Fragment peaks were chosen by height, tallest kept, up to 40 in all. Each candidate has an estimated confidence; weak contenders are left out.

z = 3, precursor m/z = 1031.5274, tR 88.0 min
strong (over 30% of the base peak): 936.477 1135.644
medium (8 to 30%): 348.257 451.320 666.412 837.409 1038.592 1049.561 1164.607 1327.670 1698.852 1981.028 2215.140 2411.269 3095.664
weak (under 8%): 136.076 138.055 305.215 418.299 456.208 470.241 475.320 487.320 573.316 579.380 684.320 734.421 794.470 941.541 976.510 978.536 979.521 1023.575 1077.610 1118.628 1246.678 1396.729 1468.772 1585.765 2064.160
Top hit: [TMTpro]-LGC[Carbamidomethyl]SDVINYSGNLMEPPFQSQK[TMTpro]
Reliability: firm
Calculated mass: 3091.5604 Da | Precursor error: -0.0 ppm | Matched intensity: 59% | Cleavages seen: 12 of 21 | Protein: Thioredoxin domain-containing protein 9 (Txndc9, Q8K581) | Protein positions: 179-200 | Precursor neutral mass: 3091.560 Da | Stretches of unproven order: C3-D5, N8-E15
Peak annotations: immonium Y 136.076 | whole tag 305.215 | b1 418.299 | y1 451.320 | internal-PPFQ 470.241 | b2 475.320 | y2 579.380 | y3 666.412 | y4 794.470 | b5 837.409 | b6 936.477 | y5 941.541 | y6 1038.592 | b7 1049.561 | y7 1135.644 | y8-18 1246.678

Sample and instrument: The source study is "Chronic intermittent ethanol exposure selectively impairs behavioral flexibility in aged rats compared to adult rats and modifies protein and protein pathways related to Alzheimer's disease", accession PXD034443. Taxonomy: Rattus norvegicus. The sample: material: hippocampus; time: aged (70 weeks old at start); tmt mix: ethanol gavage and water gavage rats; fraction: 7. For digestion, trypsin was used. Run on Q Exactive HF.